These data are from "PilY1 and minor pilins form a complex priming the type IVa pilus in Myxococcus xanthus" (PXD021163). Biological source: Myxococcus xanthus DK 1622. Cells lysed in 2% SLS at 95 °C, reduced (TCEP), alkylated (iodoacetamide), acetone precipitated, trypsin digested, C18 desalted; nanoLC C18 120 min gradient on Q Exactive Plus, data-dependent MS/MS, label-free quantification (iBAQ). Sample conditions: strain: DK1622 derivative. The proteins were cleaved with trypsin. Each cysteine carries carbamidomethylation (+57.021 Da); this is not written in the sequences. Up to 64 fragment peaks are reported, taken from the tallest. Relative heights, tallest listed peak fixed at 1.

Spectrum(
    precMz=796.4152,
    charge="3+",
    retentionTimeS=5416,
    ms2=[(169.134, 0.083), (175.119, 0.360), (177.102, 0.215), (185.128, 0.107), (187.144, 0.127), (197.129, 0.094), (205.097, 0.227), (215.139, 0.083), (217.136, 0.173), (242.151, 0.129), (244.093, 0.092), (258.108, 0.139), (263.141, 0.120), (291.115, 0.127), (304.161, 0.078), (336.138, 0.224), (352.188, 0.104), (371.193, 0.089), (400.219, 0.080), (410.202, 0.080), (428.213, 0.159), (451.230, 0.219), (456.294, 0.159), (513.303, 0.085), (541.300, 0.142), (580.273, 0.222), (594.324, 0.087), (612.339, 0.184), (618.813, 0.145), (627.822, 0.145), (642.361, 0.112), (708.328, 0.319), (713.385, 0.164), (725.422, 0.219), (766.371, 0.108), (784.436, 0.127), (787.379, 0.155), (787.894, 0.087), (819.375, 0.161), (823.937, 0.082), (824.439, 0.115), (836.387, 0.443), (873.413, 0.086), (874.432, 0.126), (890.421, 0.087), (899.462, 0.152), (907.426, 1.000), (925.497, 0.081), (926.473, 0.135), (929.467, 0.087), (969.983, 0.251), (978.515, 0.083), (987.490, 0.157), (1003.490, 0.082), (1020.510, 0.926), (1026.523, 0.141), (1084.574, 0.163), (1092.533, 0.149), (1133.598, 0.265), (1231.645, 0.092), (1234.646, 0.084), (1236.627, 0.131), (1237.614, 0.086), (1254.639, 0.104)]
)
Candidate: AGLGELALAENNTLLAQQEFER
Confidence: near certain
Formula: C103H167N29O36
Error: +4.6 ppm
Matched intensity: 61%
Cleavages seen: 16 of 21
Stretches of unproven order: A1-L3, G4-E5, A9-E10
Marked peaks:
| m/z | ion |
|---|---|
| 175.119 | y1 |
| 304.161 | y2 |
| 451.230 | y3 |
| 580.273 | y4 |
| 708.328 | y5 |
| 836.387 | y6 |
| 907.426 | y7 |
| 1020.510 | y8 |
| 1133.598 | y9 |
| 1234.646 | y10 |
| 242.151 | b3 |
| 428.213 | b5 |
| 541.300 | b6 |
| 612.339 | b7 |
| 725.422 | b8 |
| 925.497 | b10 |
| 1254.639 | b13 |
| 819.375 | y6-17 |
| 1003.490 | y8-17 |
| 787.379 | y13-18^2 |
| 410.202 | b5-18 |
| 594.324 | b7-18 |
| 1236.627 | b13-18 |
| 1237.614 | b13-17 |
| 400.219 | a5 |
| 513.303 | a6 |
| 185.128 | internal LA |
| 187.144 | internal TL-28 |
| 197.129 | internal TL-18 |
| 215.139 | internal TL |
| 244.093 | internal EN |
| 258.108 | internal QE |
| 371.193 | internal GELA |